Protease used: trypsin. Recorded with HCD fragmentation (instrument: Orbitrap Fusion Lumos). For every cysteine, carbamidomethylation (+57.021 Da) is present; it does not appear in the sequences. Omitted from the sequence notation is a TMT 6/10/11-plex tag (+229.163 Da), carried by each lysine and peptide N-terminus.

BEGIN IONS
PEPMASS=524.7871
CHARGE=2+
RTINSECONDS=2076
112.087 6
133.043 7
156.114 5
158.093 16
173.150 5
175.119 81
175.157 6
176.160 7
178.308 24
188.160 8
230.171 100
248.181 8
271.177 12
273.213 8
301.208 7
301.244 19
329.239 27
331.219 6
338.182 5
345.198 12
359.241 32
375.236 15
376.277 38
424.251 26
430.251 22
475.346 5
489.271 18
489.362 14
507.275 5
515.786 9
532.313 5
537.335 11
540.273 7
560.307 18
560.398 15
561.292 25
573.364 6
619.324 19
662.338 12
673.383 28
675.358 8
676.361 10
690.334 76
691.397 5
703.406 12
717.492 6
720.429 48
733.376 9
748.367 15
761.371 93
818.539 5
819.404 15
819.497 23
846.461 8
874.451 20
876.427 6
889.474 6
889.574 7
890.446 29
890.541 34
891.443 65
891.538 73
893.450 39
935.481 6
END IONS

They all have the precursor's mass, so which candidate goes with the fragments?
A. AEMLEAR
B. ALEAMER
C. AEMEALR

The peptide is AEMEALR (C).

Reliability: high, 99%
Assignments: 175.119 y1 +R; 359.241 y3 +AL; 619.324 y5 +ME; 748.367 y6 +E; 301.208 b1 +A; 430.251 b2 +E; 561.292 b3 +M; 690.334 b4 +E; 761.371 b5 +A; 874.451 b6 +L; 158.093 y1-17; 271.177 y2-17; 273.213 a1; 662.338 a4; 733.376 a5; 846.461 a6; 515.786 prec-18^2+; 112.087 imm(R-17); 230.171 cleaved tag